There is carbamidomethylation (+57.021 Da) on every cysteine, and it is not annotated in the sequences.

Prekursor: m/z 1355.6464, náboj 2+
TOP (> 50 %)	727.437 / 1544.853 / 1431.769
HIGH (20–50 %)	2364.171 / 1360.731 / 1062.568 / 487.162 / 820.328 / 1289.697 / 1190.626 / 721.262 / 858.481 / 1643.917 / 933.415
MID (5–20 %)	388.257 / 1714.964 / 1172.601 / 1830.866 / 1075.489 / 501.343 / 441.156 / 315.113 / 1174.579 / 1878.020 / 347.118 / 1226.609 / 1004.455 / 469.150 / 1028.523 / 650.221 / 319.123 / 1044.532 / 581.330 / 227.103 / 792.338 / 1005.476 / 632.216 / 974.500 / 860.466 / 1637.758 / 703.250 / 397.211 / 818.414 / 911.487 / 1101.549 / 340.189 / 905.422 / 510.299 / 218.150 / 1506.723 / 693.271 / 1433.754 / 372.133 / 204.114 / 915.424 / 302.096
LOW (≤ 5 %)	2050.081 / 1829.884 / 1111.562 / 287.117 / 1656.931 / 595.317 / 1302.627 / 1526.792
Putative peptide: WCPGCGDYAVLAAVQGFMPELGLAK
Match probability: 0.99
Molecular formula: C122H184N30O34S3
Error: +1.1 ppm
Explained intensity: 64%
Bond coverage: 16 of 24
Precursor neutral mass: 2709.278 Da
Residues the ladder does not order: W1-C2, P3-C5, G6-D7, G16-F17, P19-E20, G22-L23, A24-K25
Fragment matches:
727.437 → y7
1544.853 → y15
1431.769 → y14
2364.171 → y23
1360.731 → y13
1062.568 → y10
487.162 → int(PGCGD)
1289.697 → y12
1190.626 → y11
858.481 → y8
1643.917 → y16
388.257 → y4
1714.964 → y17
501.343 → y5
315.113 → int(CPG)
1878.020 → y18
347.118 → b2
650.221 → int(PGCGDY)
319.123 → a2
581.330 → int(PELGLA)
227.103 → int(PE)
397.211 → int(PELG)
340.189 → int(PEL)
218.150 → y2
372.133 → int(PGCG)
2050.081 → y20

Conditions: Sample: Streptomyces rimosus subsp. rimosus. Conditions of this sample: material: cells. Proteins were subjected to digestion with trypsin. MS/MS acquired on Q Exactive HF. Processing: isotope clusters collapsed and converted to charge 1; other peaks left as measured.